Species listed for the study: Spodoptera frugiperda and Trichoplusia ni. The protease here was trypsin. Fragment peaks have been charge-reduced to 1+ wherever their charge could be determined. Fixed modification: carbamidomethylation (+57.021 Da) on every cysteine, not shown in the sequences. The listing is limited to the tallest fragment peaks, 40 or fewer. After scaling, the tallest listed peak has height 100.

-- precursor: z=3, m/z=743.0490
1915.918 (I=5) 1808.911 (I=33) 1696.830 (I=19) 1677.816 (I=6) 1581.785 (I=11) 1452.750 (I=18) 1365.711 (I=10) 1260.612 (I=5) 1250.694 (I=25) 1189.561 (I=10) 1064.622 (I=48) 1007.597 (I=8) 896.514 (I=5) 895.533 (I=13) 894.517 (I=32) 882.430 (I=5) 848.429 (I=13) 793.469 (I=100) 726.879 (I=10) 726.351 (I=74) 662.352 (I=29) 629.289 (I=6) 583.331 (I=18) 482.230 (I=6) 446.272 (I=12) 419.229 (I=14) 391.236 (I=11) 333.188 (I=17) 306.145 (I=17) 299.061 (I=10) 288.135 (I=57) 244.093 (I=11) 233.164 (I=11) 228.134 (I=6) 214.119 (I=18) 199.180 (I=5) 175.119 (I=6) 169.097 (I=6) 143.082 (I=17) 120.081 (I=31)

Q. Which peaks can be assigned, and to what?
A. immonium F (120.081); y1+ (175.119); int IN (228.134); int NE (244.093); b3-H2O+ (288.135); b3+ (306.145); y3+ (333.188); a4+ (391.236); b4+ (419.229); y4+ (446.272); y5+ (583.331); y14++ (726.879); y7+ (793.469); b17-H2O++ (882.430); y8+ (894.517); y9+ (1007.597); y10+ (1064.622); y12+ (1250.694); y13+ (1365.711); y14+ (1452.750); y15+ (1581.785); y16-H2O+ (1677.816); y17+ (1808.911)

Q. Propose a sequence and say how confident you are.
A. GTFIINESDGEGLTPLHIASR
Assignment confidence: almost certain

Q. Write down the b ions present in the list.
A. b3 and b4.

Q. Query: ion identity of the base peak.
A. mz=793.469; ion=y7+; description=the last 7 residues (PLHIASR), charge 1+

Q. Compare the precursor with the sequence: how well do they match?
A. The expected m/z is 743.0500, making the error -1.3 ppm.

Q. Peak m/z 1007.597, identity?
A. m/z 1007.597 is labelled y9+, which refers to the last 9 residues (LTPLHIASR), charge 1+.